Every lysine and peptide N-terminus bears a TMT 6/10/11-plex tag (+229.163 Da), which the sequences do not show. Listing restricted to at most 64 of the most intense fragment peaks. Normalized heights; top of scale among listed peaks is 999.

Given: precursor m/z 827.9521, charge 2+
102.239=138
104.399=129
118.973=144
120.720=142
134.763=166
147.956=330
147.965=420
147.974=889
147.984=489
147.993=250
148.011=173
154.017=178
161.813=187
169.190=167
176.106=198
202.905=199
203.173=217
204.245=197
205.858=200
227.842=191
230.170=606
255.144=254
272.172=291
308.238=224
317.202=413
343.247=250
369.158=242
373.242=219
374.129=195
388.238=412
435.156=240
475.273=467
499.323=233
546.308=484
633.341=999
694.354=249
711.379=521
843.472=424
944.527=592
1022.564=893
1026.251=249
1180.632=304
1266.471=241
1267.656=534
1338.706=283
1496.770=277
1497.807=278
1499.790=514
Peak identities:
ion	m/z
y2	272.172
y7	711.379
y10	1022.564
y12	1180.632
y13	1267.656
y14	1338.706
b1	317.202
b2	388.238
b3	475.273
b4	546.308
b5	633.341
b7	843.472
b8	944.527
y2-NH3	255.144
y7-NH3	694.354
intact tag	230.170
Rank 1: SASASPLTPPSSAPR, very high
PTMs: only the fixed ones
Calculated mass: 1653.8889 Da
Share of listed intensity explained: 49%
Bonds covered: 8 of 14
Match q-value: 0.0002
Residues whose order the peaks leave open: P6-L7, P9-A13, P14-R15

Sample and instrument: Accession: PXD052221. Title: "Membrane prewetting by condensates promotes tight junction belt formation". Taxon: Canis lupus familiaris. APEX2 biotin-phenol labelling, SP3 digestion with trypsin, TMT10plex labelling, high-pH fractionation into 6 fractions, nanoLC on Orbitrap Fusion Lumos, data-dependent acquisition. Recorded for this sample: strain: MDCK-II. Digestion enzyme: trypsin. Spectra were acquired on Orbitrap Fusion Lumos.